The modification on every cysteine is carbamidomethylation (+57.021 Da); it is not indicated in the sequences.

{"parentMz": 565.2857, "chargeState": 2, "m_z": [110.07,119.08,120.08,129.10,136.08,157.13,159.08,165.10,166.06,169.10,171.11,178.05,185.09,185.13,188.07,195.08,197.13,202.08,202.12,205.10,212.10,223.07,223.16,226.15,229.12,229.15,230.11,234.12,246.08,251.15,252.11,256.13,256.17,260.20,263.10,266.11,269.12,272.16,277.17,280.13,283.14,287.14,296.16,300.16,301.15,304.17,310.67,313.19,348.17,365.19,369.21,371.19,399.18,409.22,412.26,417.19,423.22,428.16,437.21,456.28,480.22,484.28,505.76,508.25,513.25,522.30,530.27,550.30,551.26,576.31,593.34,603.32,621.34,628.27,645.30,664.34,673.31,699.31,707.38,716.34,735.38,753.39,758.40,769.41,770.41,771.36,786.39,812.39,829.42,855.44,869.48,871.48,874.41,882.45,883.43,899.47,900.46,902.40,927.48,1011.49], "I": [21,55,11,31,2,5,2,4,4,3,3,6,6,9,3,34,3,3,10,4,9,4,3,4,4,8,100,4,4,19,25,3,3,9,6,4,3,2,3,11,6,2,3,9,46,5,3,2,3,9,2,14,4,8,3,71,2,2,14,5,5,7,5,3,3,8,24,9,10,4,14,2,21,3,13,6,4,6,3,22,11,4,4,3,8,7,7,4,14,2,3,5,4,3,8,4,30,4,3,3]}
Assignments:
280.13 y2+
417.19 y3+
530.27 y4+
645.30 y5+
716.34 y6+
829.42 y7+
900.46 y8+
230.11 b2+
301.15 b3+
263.10 y2-NH3+
399.18 y3-H2O+
513.25 y4-NH3+
628.27 y5-NH3+
699.31 y6-NH3+
812.39 y7-NH3+
882.45 y8-H2O+
883.43 y8-NH3+
1011.49 y9-NH3+
505.76 y9-H2O++
212.10 b2-H2O+
283.14 b3-H2O+
202.12 a2+
157.13 internal AL-CO
185.13 internal AL
223.16 internal IH-CO
229.12 internal DI
251.15 internal IH
252.11 internal HN
256.17 internal ALA
300.16 internal LAD
313.19 internal QAL
365.19 internal IHN
371.19 internal ALAD
437.21 internal ADIH
480.22 internal DIHN
110.07 immonium H
120.08 immonium F
Best match: TQALADIHNF
Estimated confidence: 99%
Formula: C50H76N14O16; Theoretical neutral mass: 1128.5564 Da; Share of listed intensity explained: 57%; Bonds covered: 7 of 9; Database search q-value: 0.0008; Cleavage: one end was not made by the enzyme; Residues whose order the peaks leave open: T1-Q2, N9-F10

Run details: Sample: Caenorhabditis elegans. Sample conditions: strain: syp-4::ha(ie29); gfp::cosa-1(meIs8); genotype: HA-tagged SYP-4, GFP-tagged COSA-1; material: meiotic nuclei from germline; time: young adult (48 hours after L1); medium: peptone-enriched nematode growth medium with E. coli OP50; treatment: bait: anti-HA antibody (SYP-4::HA); extract: anti-HA immunoprecipitation, in-gel digestion. Protein cleavage by chymotrypsin.